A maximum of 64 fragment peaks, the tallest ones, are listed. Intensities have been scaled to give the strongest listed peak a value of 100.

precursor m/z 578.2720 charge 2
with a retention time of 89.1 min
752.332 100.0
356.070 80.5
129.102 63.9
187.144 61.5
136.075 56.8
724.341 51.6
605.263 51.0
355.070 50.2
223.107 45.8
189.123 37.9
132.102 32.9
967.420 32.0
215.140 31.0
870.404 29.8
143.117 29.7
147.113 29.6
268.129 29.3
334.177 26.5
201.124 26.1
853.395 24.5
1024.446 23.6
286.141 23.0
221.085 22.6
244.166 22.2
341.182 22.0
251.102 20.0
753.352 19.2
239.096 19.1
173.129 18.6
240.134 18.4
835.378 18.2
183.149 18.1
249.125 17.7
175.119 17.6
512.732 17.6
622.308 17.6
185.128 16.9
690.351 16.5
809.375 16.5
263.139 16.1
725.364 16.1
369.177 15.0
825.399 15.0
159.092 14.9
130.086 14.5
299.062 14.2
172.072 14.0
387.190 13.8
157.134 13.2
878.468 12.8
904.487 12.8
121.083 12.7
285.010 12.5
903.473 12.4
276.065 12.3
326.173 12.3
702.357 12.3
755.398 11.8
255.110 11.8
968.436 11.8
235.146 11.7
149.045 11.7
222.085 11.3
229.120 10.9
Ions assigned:
ion	m/z
y1	132.102
y2	189.123
b2-NH3	255.110
y3-NH3	286.141
y4-NH3	387.190
b9++	512.732
b5	605.263
a6	724.341
b6	752.332
b7-H2O	835.378
b7	853.395
b8	967.420
b9	1024.446
Proposed peptide: DREGFFTNGL - very strong
Mods: none | Monoisotopic mass: 1154.5356 Da | Matched intensity: 28% | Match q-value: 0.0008 | Precursor neutral mass: 1154.529 Da | Residues the ladder does not order: D1-F5

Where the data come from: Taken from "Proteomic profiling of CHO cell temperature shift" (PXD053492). The sample was prepared from Cricetulus griseus. Sample conditions: strain: CHO-K1 (monoclonal antibody producing); material: cells; medium: SFM-II; treatment: 37 °C (no shift). Enzyme: trypsin. MS2 spectra: HCD, acquired on Orbitrap Eclipse.